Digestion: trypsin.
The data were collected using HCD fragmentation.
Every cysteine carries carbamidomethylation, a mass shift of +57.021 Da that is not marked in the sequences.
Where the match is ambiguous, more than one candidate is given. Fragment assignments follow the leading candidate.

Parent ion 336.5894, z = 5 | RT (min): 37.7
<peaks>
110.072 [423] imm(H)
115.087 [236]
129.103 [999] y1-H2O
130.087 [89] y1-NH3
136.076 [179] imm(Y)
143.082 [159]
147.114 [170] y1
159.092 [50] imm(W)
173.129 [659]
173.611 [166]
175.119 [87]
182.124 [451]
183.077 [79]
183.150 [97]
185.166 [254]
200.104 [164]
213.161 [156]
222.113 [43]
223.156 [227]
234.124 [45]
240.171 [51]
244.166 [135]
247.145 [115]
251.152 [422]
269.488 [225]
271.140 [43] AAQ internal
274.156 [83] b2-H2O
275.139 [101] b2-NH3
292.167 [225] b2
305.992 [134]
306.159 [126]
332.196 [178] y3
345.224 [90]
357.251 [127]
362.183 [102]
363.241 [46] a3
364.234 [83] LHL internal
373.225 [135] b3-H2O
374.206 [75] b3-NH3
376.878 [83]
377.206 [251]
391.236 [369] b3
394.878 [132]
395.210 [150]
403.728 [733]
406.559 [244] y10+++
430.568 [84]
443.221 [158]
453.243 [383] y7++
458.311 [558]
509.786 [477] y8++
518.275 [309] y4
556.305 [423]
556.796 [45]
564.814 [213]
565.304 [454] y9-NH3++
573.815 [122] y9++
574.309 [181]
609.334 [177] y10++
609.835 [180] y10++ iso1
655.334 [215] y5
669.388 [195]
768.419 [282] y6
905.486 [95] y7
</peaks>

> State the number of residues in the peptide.
Residue count: 14.

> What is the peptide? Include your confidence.
KYVAAQLHLHWGQK
Certainty: very strong